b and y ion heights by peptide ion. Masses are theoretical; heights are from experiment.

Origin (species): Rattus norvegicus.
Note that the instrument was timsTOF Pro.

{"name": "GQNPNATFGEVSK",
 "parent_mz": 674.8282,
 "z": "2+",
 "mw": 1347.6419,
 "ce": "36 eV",
 "Mz": [234.145, 300.130, 333.213, 397.183, 511.226, 519.277, 582.263, 666.346, 683.311, 767.393, 838.430, 952.473, 1049.526, 1163.569, 1202.544],
 "intensity": [19, 52, 44, 42, 25, 33, 68, 8, 19, 100, 88, 35, 100, 35, 52],
 "ion": ["y2", "b3", "y3", "b4", "b5", "y5", "b6", "y6", "b7", "y7", "y8", "y9", "y10", "y11", "b12"]}

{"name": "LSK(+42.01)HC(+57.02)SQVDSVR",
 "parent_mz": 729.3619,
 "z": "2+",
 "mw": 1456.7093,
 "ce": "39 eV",
 "Mz": [361.219, 371.229, 476.246, 508.288, 575.315, 668.318, 703.373, 755.350, 790.405, 883.409, 950.436, 1087.495, 1097.504, 1283.605, 1344.632],
 "intensity": [47, 20, 34, 60, 41, 39, 49, 31, 69, 27, 100, 24, 28, 43, 28],
 "ion": ["y3", "b3", "y4", "b4", "y5", "b5", "y6", "b6", "y7", "b7", "y8", "y9", "b9", "b11", "y11"]}

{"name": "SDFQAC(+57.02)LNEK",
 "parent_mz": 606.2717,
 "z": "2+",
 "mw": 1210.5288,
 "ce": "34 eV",
 "Mz": [350.135, 390.198, 503.282, 663.313, 734.350, 822.345, 862.409, 936.388, 1009.477],
 "intensity": [53, 91, 48, 53, 100, 54, 40, 33, 40],
 "ion": ["b3", "y3", "y4", "y5", "y6", "b7", "y7", "b8", "y8"]}

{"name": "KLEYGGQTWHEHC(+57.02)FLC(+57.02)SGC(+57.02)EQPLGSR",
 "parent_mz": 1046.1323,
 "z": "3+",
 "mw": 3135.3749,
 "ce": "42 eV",
 "Mz": [371.229, 877.441, 904.387, 1003.463, 1023.951, 1250.525, 1302.052, 1329.622, 1383.584],
 "intensity": [98, 100, 26, 61, 92, 13, 80, 26, 67],
 "ion": ["b3", "b8", "y15^2+", "y9", "b16^2+", "y11", "y22^2+", "b11", "y23^2+"]}

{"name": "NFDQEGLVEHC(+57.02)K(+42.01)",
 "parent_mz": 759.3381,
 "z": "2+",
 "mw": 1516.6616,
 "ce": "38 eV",
 "Mz": [262.119, 349.154, 377.146, 486.213, 615.255, 634.247, 691.268, 714.324, 804.352, 827.408, 884.429, 1013.472, 1141.531, 1256.558],
 "intensity": [52, 53, 39, 50, 55, 54, 41, 100, 33, 37, 14, 29, 42, 23],
 "ion": ["b2", "y2", "b3", "y3", "y4", "b5", "b6", "y5", "b7", "y6", "y7", "y8", "y9", "y10"]}

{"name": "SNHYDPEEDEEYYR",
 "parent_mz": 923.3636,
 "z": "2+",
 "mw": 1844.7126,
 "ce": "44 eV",
 "Mz": [339.141, 502.204, 617.231, 630.288, 759.331, 874.358, 972.369, 1087.396, 1132.443, 1229.496, 1344.523, 1507.586],
 "intensity": [100, 46, 81, 7, 42, 18, 67, 18, 28, 46, 62, 7],
 "ion": ["b3", "b4", "b5", "y4", "y5", "y6", "b8", "b9", "y8", "y9", "y10", "y11"]}

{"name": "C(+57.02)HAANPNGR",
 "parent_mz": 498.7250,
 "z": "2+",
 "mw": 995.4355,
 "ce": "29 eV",
 "Mz": [298.097, 369.134, 440.171, 443.236, 554.214, 557.279, 628.316, 651.267, 699.353],
 "intensity": [31, 35, 25, 34, 23, 18, 42, 14, 100],
 "ion": ["b2", "b3", "b4", "y4", "b5", "y5", "y6", "b6", "y7"]}

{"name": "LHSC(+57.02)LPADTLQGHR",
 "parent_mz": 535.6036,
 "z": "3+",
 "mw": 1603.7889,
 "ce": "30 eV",
 "Mz": [497.258, 497.757, 498.213, 554.299, 610.342, 611.297, 711.390, 779.387, 826.417, 894.414, 897.454, 994.506, 995.461],
 "intensity": [100, 76, 45, 66, 58, 42, 77, 39, 52, 83, 62, 42, 28],
 "ion": ["y4", "y9^2+", "b4", "y10^2+", "y5", "b5", "y6", "b7", "y7", "b8", "y8", "y9", "b9"]}

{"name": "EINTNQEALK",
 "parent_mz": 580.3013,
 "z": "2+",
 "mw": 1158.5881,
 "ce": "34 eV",
 "Mz": [331.234, 357.177, 458.225, 460.277, 588.335, 702.378, 803.426, 917.469],
 "intensity": [61, 57, 36, 31, 9, 48, 100, 78],
 "ion": ["y3", "b3", "b4", "y4", "y5", "y6", "y7", "y8"]}

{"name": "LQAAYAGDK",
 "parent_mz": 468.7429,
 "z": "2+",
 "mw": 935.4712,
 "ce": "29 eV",
 "Mz": [242.150, 262.140, 313.187, 319.161, 384.224, 390.198, 553.262, 618.325, 624.299, 695.336, 790.373, 823.394],
 "intensity": [11, 5, 9, 32, 8, 13, 22, 6, 28, 100, 5, 20],
 "ion": ["b2", "y2", "b3", "y3", "b4", "y4", "y5", "b6", "y6", "y7", "b8", "y8"]}